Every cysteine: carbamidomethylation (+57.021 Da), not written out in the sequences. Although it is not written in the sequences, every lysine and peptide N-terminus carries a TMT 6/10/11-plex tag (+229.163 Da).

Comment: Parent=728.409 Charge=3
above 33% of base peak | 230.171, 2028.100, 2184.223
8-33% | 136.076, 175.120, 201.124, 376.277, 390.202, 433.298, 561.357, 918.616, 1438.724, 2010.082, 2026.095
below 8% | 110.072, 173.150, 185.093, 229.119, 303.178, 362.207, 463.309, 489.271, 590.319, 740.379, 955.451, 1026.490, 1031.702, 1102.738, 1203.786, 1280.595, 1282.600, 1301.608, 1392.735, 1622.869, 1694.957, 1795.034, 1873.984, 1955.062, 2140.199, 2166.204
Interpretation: CVTTCETALKQGK
Match probability: 99%
Other contenders: none found
Theoretical neutral mass: 2182.2058 Da; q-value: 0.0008; Protein match: Bifunctional polynucleotide phosphatase/kinase (PNKP, Q96T60); Residues: 405-417; Residues the ladder does not order: T4-E6
Ion assignments:
230.17 → whole tag
390.20 → b(1)
376.28 → y(1)
433.30 → y(2)
561.36 → y(3)
918.62 → y(4)
1694.96 → y(11)
1031.70 → y(5)
489.27 → b(2)
362.21 → a(1)
1203.79 → y(7)
1102.74 → y(6)
590.32 → b(3)
1622.87 → b(10)

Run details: Sample organism: Homo sapiens. Conditions of this sample: strain: iPSC line with NKX2-1 GFP and SFTPC tdTomato reporters; material: iPSC-derived alveolar epithelial type 2 cells; genotype: doxycycline-inducible KRAS G12D in AAVS1; extract: whole proteome; tmt mix: doxycycline vs vehicle. Digestion protease: trypsin. Acquired on Q Exactive HF-X. These are deconvoluted peaks, so an ion of higher charge, the precursor included, can appear at its 1+ m/z.